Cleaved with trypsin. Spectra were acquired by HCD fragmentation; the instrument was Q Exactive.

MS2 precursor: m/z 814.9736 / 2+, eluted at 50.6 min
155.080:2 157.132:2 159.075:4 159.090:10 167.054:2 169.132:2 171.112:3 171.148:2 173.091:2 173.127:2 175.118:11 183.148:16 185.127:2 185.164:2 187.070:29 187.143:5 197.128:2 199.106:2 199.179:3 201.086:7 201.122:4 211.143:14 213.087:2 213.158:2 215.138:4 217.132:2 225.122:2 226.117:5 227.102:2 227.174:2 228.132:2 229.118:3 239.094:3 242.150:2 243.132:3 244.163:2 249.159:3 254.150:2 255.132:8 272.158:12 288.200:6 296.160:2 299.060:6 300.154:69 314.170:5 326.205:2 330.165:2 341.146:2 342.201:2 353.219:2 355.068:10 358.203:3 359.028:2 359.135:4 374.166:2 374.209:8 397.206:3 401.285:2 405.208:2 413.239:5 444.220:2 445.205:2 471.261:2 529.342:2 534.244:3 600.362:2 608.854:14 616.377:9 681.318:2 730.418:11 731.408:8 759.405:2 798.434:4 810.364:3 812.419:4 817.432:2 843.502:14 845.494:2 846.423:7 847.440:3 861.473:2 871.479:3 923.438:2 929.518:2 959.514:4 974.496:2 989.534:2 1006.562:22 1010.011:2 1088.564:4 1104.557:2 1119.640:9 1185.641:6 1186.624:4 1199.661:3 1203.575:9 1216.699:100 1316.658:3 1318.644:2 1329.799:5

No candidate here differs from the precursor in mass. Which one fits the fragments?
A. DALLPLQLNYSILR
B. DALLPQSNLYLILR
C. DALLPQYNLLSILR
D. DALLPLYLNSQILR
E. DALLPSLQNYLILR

D, i.e. DALLPLYLNSQILR. b and y ions matched to peaks: 11 for A, 10 for B, 10 for C, 14 for D and 10 for E.

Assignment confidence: 99%
Explained peaks:
- 157.132: internal-AL-CO
- 159.075: a_2
- 175.118: y_1
- 183.148: internal-LP-CO
- 185.127: internal-AL
- 187.070: b_2
- 199.179: internal-LL-CO
- 211.143: internal-LP
- 227.174: internal-LL
- 228.132: internal-LN
- 242.150: internal-QI
- 272.158: a_3
- 288.200: y_2
- 300.154: b_3
- 401.285: y_3
- 413.239: b_4
- 529.342: y_4
- 608.854: y_10 2+
- 616.377: y_5
- 730.418: y_6
- 843.502: y_7
- 989.534: y_8-NH3
- 1006.562: y_8
- 1119.640: y_9
- 1216.699: y_10